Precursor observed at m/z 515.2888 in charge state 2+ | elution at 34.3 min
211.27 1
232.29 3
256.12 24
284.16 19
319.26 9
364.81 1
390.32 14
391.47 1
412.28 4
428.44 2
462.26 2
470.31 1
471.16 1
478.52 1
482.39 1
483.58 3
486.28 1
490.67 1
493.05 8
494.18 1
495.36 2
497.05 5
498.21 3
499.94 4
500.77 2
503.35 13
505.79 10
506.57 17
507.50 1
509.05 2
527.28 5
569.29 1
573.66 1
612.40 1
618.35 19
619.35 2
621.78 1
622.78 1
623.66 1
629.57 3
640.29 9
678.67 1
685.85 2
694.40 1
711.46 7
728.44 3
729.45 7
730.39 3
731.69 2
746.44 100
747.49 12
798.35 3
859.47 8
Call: [Carbamidomethyl]-ILQDIASGR
Estimated probability: 80%
Neutral mass: 1028.563 Da
Identified fragments: 746.44 y7, 256.12 a2, 618.35 y6, 284.16 b2, 506.57 parent-H2O^2, 390.32 y4, 503.35 y5, 747.49 y7+i, 319.26 y3, 640.29 b5, 859.47 y8, 729.45 y7-NH3, 711.46 b6, 527.28 b4, 412.28 b3, 798.35 b7, 728.44 y7-H2O, 232.29 y2, 730.39 y7-NH3+i, 619.35 y6+i, 391.47 y4+i

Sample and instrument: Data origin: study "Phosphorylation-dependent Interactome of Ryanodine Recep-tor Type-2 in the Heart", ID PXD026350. Organism: Mus musculus. Conditions of this sample: material: heart ventricle lysate; treatment: no antibody (beads only). Cleavage enzyme: trypsin. Peptides were fragmented with CID and the spectra were recorded on LTQ Orbitrap Discovery. Expect fragment mass errors of up to 0.5 m/z.